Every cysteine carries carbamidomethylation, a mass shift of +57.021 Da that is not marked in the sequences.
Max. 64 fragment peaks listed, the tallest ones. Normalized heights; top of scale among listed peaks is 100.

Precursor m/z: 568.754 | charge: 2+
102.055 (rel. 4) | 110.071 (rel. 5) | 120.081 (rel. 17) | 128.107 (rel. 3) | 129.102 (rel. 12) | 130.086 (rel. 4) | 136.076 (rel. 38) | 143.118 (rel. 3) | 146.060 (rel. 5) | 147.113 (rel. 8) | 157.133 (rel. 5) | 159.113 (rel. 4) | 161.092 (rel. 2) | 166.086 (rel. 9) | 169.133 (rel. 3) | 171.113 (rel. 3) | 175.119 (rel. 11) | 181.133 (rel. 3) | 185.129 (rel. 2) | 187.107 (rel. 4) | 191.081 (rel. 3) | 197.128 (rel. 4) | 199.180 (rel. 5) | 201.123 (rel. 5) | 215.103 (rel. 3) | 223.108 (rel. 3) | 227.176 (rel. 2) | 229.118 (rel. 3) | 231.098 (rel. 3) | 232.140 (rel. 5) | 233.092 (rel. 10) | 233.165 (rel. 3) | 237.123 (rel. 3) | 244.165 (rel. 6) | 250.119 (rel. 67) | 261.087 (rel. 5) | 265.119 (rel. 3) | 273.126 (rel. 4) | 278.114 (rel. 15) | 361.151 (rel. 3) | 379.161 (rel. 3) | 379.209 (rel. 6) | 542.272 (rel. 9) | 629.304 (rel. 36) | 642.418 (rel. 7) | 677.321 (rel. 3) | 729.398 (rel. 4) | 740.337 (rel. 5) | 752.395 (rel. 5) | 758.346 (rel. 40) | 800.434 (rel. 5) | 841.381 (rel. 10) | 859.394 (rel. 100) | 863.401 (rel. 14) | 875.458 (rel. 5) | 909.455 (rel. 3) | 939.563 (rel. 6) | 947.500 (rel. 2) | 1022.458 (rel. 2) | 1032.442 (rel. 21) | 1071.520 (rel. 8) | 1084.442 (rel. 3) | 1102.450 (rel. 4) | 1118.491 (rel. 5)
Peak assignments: 859.394 (y7), 250.119 (a2), 758.346 (y6), 136.076 (immonium Y), 629.304 (y5), 120.081 (immonium F), 278.114 (b2), 175.119 (y1), 841.381 (y7-H2O), 542.272 (y4), 379.209 (y3), 232.140 (y2), 740.337 (y6-H2O), 261.087 (b2-NH3), 102.055 (immonium E), 361.151 (b3-H2O), 231.098 (internal-TE), 237.123 (internal-YT-CO), 265.119 (internal-YT), 379.161 (b3), 1022.458 (y8)
Shortlist: {"NYTESYFGR": 0.99}
Modified residues: none | Intensity explained: 64% | Residues whose order the peaks leave open: none

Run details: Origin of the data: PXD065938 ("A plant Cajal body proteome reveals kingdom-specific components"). Sample organism: Nicotiana benthamiana. Conditions of this sample: material: leaf nuclear fractions and isolated Cajal bodies; extract: fluorescence-activated sorted nuclei and particles, crosslink reversed; method: label-free, Orbitrap Exploris 480, top20 HCD; pooled peak list. The enzyme used for digestion was trypsin. Fragment peaks have been charge-reduced to 1+ wherever their charge could be determined.